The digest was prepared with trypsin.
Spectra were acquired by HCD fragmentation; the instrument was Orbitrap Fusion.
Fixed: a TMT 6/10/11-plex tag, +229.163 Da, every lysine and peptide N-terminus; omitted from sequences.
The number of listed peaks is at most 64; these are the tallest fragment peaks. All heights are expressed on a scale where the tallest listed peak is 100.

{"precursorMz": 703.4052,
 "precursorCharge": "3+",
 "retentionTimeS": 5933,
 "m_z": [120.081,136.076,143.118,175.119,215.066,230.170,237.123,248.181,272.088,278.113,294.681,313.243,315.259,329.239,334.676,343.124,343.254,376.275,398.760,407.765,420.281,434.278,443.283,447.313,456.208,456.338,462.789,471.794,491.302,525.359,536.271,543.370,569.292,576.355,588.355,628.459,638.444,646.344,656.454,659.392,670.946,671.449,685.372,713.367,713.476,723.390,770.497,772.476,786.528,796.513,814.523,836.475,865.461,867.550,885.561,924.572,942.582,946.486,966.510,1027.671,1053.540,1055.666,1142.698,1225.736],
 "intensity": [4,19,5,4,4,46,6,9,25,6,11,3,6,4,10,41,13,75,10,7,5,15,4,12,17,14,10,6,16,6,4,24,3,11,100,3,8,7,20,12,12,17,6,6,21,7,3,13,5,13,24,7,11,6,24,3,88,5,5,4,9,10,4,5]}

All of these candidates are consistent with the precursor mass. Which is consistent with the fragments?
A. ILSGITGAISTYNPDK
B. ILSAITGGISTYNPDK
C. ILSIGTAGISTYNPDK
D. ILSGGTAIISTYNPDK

C
Compare the matched b and y ions: 15 for A, 14 for B, 17 for C and 13 for D.

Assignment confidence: almost certain, 99%
Assigned peaks:
376.275,y1 +K
491.302,y2 +D
588.355,y3 +P
294.681,y3(2+)
865.461,y5 +YN
966.510,y6 +T
1053.540,y7 +S
343.254,b1 +I
456.338,b2 +L
543.370,b3 +S
656.454,b4 +I
713.476,b5 +G
814.523,b6 +T
885.561,b7 +A
942.582,b8 +G
1055.666,b9 +I
1142.698,b10 +S
685.372,y4-NH3
525.359,b3-H2O
638.444,b4-H2O
796.513,b6-H2O
867.550,b7-H2O
924.572,b8-H2O
1225.736,b11-H2O
315.259,a1
628.459,a4
786.528,a6
1027.671,a9
278.113,YN internal
136.076,imm(Y)
230.170,intact tag